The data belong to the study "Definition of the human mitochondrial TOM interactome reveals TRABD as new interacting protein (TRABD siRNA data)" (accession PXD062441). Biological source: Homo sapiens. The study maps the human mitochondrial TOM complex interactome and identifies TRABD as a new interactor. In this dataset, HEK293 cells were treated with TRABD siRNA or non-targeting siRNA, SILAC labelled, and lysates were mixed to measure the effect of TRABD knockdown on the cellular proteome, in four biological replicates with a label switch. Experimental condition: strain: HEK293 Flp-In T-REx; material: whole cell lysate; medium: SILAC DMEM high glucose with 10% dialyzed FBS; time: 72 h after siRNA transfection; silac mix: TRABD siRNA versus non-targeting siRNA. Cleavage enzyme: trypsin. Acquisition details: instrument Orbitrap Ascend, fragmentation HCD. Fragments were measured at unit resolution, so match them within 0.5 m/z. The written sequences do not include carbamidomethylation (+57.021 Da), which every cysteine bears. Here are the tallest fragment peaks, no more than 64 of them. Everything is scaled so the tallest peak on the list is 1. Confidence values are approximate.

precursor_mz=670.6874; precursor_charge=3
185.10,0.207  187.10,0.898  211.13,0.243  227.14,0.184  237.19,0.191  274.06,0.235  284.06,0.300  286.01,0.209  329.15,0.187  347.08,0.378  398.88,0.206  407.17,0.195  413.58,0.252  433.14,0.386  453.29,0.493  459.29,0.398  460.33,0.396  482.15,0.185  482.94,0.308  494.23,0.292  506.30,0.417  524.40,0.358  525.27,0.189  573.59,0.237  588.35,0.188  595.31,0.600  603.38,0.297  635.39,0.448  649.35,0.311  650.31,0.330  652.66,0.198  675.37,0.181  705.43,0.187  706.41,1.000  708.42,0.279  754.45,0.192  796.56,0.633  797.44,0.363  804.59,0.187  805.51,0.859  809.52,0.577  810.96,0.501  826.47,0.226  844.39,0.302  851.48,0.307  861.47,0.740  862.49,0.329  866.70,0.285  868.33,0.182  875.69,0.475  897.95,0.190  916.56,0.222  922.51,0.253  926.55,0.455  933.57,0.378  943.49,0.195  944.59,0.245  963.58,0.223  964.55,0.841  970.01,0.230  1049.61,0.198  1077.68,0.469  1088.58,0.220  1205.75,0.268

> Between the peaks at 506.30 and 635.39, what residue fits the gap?
The residue mass of glutamate (E) is 129.04, which matches the gap of 129.09.

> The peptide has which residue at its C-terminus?
R, that is, arginine.

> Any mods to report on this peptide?
Yes. To report: a heavy SILAC label on R7 and a heavy SILAC label on R19.

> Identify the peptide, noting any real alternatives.
- ASGDSAR(+10)PVLLQVAESAYR(+10), 0.99

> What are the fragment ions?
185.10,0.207 [y1]  187.10,0.898 [?]  211.13,0.243 [?]  227.14,0.184 [?]  237.19,0.191 [?]  274.06,0.235 [?]  284.06,0.300 [?]  286.01,0.209 [?]  329.15,0.187 [?]  347.08,0.378 [?]  398.88,0.206 [?]  407.17,0.195 [?]  413.58,0.252 [?]  433.14,0.386 [?]  453.29,0.493 [?]  459.29,0.398 [?]  460.33,0.396 [?]  482.15,0.185 [?]  482.94,0.308 [b10²⁺]  494.23,0.292 [?]  506.30,0.417 [y4]  524.40,0.358 [?]  525.27,0.189 [?]  573.59,0.237 [?]  588.35,0.188 [?]  595.31,0.600 [?]  603.38,0.297 [b12²⁺]  635.39,0.448 [y5]  649.35,0.311 [?]  650.31,0.330 [?]  652.66,0.198 [?]  675.37,0.181 [?]  705.43,0.187 [?]  706.41,1.000 [y6]  708.42,0.279 [?]  754.45,0.192 [?]  796.56,0.633 [b16²⁺]  797.44,0.363 [?]  804.59,0.187 [?]  805.51,0.859 [y7]  809.52,0.577 [?]  810.96,0.501 [?]  826.47,0.226 [?]  844.39,0.302 [?]  851.48,0.307 [b9]  861.47,0.740 [?]  862.49,0.329 [?]  866.70,0.285 [?]  868.33,0.182 [?]  875.69,0.475 [?]  897.95,0.190 [y16²⁺]  916.56,0.222 [y8-NH3]  922.51,0.253 [?]  926.55,0.455 [y17²⁺]  933.57,0.378 [y8]  943.49,0.195 [?]  944.59,0.245 [?]  963.58,0.223 [?]  964.55,0.841 [b10]  970.01,0.230 [y18²⁺]  1049.61,0.198 [?]  1077.68,0.469 [b11]  1088.58,0.220 [?]  1205.75,0.268 [b12]

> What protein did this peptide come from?
Electrogenic aspartate/glutamate antiporter SLC25A13, mitochondrial (SLC25A13, Q9UJS0), residues 313 to 331.

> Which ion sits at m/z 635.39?
The m/z 635.39 peak is y5, meaning the last 5 residues (ESAYR), charge 1+.

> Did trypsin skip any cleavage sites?
The peptide contains none.

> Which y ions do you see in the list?
y1, y4, y5, y6, y7, y8, y16, y17 and y18.